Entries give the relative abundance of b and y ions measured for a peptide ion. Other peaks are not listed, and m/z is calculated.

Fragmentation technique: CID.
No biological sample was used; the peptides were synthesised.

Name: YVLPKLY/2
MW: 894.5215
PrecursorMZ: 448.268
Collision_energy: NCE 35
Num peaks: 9
182.0812 2 y1
263.1390 52 b2
317.2021 4 y5(2+)
376.2231 16 b3
423.2602 2 y3
520.3130 40 y4
633.3970 100 y5
714.4549 4 b6
732.4655 3 y6

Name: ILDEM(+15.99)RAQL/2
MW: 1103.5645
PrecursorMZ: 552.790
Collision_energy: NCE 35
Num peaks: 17
227.1754 24 b2
260.1605 8 y2
331.1976 1 y3
342.2024 11 b3
423.2129 4 b7(2+)
439.7055 11 y7(2+)
471.2449 8 b4
487.2987 100 y4
496.2475 28 y8(2+)
618.2803 3 b5
634.3341 13 y5
763.3767 15 y6
774.3815 5 b6
845.4186 35 b7
878.4036 96 y7
973.4772 4 b8
991.4877 5 y8

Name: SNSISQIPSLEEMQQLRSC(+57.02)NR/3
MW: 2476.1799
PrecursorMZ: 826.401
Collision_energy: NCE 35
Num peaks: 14
289.1619 2 y2
402.1983 2 b4
617.2889 2 b6
661.3086 1 y10(2+)
692.3257 2 y5
725.8299 3 y11(2+)
730.3730 8 b7
782.3719 2 y12(2+)
874.4144 100 y14(2+)
930.9564 29 y15(2+)
994.9857 19 y16(2+)
1038.5017 84 y17(2+)
1095.0437 18 y18(2+)
1138.5597 17 y19(2+)

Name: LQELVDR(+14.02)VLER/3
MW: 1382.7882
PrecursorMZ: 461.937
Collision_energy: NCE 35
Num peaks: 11
242.1499 12 b2
343.7190 2 y5(2+)
371.1925 3 b3
401.2325 2 y6(2+)
417.2456 1 y3
434.7480 1 b7(2+)
450.7667 12 y7(2+)
484.2766 1 b4
507.3087 12 y8(2+)
571.8300 100 y9(2+)
635.8593 8 y10(2+)

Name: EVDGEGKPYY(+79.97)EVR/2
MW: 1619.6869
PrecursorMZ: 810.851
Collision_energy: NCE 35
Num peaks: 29
274.1874 7 y2
344.1452 2 b3
358.1665 1 b7(2+)
401.1667 8 b4
403.2299 4 y3
406.6929 2 b8(2+)
453.6915 3 y6(2+)
488.2245 2 b9(2+)
517.7390 2 y7(2+)
530.2093 3 b5
546.2497 14 y8(2+)
587.2308 4 b6
609.7394 2 b10(2+)
610.7710 10 y9(2+)
639.2817 40 y10(2+)
646.2596 14 y4
674.2607 2 b11(2+)
696.7952 40 y11(2+)
715.3257 8 b7
723.7949 4 b12(2+)
746.3294 31 y12(2+)
906.3757 100 y6
975.4418 6 b9
1034.4707 5 y7
1091.4922 20 y8
1220.5348 1 y9
1347.5140 3 b11
1446.5825 7 b12
1491.6516 2 y12

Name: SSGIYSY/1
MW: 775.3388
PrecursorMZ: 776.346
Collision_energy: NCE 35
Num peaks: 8
232.0928 2 b3
269.1132 4 y2
345.1768 19 b4
432.1765 75 y3
508.2402 100 b5
545.2606 3 y4
595.2722 75 b6
602.2820 10 y5

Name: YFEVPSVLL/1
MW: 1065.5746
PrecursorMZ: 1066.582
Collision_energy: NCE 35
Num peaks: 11
311.1390 2 b2
440.1816 5 b3
528.3392 90 y5
539.2500 12 b4
627.4076 10 y6
636.3028 3 b5
723.3348 14 b6
756.4502 4 y7
822.4033 100 b7
903.5186 1 y8
935.4873 98 b8

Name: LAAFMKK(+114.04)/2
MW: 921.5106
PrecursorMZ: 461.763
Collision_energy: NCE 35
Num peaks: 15
185.1284 38 b2
256.1656 15 b3
261.1557 8 y1
331.6884 2 b6(2+)
334.1834 1 y4(2+)
369.7020 19 y5(2+)
389.2507 11 y2
403.2340 10 b4
405.2206 19 y6(2+)
520.2912 35 y3
534.2745 8 b5
662.3694 7 b6
667.3596 38 y4
738.3967 100 y5
809.4338 14 y6